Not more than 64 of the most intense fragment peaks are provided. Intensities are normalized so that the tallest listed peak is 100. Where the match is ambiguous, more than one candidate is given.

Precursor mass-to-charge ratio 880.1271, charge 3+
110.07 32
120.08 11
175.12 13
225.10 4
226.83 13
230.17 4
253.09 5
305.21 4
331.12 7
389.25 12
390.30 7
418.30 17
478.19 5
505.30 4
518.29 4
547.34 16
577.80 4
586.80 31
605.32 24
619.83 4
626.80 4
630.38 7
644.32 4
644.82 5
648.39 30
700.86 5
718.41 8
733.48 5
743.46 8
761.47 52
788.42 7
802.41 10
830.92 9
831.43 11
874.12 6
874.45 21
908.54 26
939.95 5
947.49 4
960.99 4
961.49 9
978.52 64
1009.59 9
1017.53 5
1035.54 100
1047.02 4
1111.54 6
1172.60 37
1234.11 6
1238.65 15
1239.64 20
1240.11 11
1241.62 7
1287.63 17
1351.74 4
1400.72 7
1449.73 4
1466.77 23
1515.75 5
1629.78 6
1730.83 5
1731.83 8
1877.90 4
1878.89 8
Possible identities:
1. [TMTpro]-IETLFTNDLDHGPYISETLR: 99%
PTMs: a TMTpro tag on the N-terminus; Molecular formula: C112[13C]7H185N27[15N]2O38; Theoretical neutral mass: 2637.3611 Da; Explained intensity: 88%; Bonds covered: 17 of 19; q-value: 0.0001; Measured neutral mass: 2637.359 Da
Ion assignments: 1035.54: y9; 978.52: y8; 761.47: b4; 1172.60: y10; 110.07: Imm-H; 586.80: y10++; 648.39: b3; 908.54: b5; 605.32: y5; 1466.77: b10; 874.45: parent-NH3+++; 418.30: b1; 1287.63: y11; 547.34: b2; 1238.65: b8; 175.12: y1; 389.25: y3; 120.08: Imm-F; 831.43: b12++ M+1; 802.41: b11++; 1009.59: b6; 830.92: b12++; 961.49: y8-NH3; 743.46: b4-H2O; 1731.83: y15 M+1; 718.41: y6; 1878.89: y16 M+1; 331.12: int TND; 1400.72: y12; 630.38: b3-H2O; 390.30: a1; 1629.78: y14; 874.12: parent-H2O+++; 1017.53: b15++; 1730.83: y15; 700.86: y12++; 644.82: y11++ M+1; 1515.75: y13; 733.48: a4; 253.09: int DH; 478.19: int FTND; 1449.73: b10-NH3; 225.10: int DH-CO; 1351.74: b9; 644.32: y11++; 1877.90: y16; 960.99: b14++; 305.21: whole tag; 518.29: y4; 577.80: y10-H2O++

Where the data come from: The proteins had been digested by trypsin. Spectra from Orbitrap Fusion Lumos.